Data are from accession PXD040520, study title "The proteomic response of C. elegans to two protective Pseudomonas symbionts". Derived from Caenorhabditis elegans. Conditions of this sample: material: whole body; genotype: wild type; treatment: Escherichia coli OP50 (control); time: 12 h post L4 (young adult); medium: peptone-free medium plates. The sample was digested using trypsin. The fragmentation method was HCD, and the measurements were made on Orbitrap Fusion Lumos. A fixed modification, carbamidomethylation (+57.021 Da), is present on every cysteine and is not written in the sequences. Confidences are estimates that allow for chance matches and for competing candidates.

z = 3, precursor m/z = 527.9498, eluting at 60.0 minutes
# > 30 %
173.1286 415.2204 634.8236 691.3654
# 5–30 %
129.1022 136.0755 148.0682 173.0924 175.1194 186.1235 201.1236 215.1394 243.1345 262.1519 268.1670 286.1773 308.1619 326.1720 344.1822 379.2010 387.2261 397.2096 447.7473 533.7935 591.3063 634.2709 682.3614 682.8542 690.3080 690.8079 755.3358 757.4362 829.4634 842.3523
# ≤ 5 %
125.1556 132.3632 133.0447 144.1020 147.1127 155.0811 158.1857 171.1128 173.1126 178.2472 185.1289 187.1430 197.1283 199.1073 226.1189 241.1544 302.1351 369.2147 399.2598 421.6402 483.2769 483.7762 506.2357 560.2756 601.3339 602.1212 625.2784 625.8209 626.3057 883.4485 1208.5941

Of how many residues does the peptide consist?
14 amino acid residues.

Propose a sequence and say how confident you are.
SILSDTAHPESLRR (prob. 0.99)

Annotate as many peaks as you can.
y12++ 691.3654; a2 173.1286; y11++ 634.8236; b2 201.1236; y9++ 533.7935; y10++ 591.3063; y12-H2O++ 682.3614; y12-NH3++ 682.8542; int(TA) 173.0924; y6 757.4362; y1 175.1194; y7++ 447.7473; y11-H2O++ 625.8209; int(TA-H2O) 155.0811